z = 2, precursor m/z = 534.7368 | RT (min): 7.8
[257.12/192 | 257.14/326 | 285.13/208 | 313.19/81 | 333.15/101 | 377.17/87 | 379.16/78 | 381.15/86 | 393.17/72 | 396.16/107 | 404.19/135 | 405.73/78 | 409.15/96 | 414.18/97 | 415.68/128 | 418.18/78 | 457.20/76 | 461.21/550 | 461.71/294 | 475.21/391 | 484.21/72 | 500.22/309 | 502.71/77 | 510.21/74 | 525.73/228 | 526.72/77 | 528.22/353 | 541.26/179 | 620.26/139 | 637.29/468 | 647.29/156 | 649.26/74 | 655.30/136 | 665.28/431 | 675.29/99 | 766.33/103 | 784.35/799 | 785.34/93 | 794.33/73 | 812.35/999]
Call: HFENHFHT
Confidence in the match: 0.99
Monoisotopic mass: 1067.4573 Da
Explained intensity: 71%
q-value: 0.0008
Protein: DnaJ homolog subfamily B member 9 (Dnajb9, Q9QYI6)
Location: 136-143
Species: Mus musculus
Neutral mass: 1067.459 Da
Marked peaks:
[257.12/192 y2 | 257.14/326 a2 | 285.13/208 b2 | 313.19/81 unknown | 333.15/101 b5(2+) | 377.17/87 unknown | 379.16/78 unknown | 381.15/86 unknown | 393.17/72 unknown | 396.16/107 b3-18 | 404.19/135 y3 | 405.73/78 unknown | 409.15/96 unknown | 414.18/97 b3 | 415.68/128 unknown | 418.18/78 unknown | 457.20/76 y7-18(2+) | 461.21/550 unknown | 461.71/294 unknown | 475.21/391 b7(2+) | 484.21/72 unknown | 500.22/309 a4 | 502.71/77 unknown | 510.21/74 b4-18 | 525.73/228 p-18(2+) | 526.72/77 unknown | 528.22/353 b4 | 541.26/179 y4 | 620.26/139 unknown | 637.29/468 y5-18 | 647.29/156 unknown | 649.26/74 unknown | 655.30/136 y5 | 665.28/431 b5 | 675.29/99 unknown | 766.33/103 y6-18 | 784.35/799 y6 | 785.34/93 unknown | 794.33/73 b6-18 | 812.35/999 b6]

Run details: The sample comes from Mus musculus. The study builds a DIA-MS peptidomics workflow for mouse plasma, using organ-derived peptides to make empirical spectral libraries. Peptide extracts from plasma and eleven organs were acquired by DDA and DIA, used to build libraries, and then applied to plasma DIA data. The sample: material: pancreas; extract: endogenous peptide extract. Sample preparation did not include digestion with a protease. The instrument was timsTOF HT.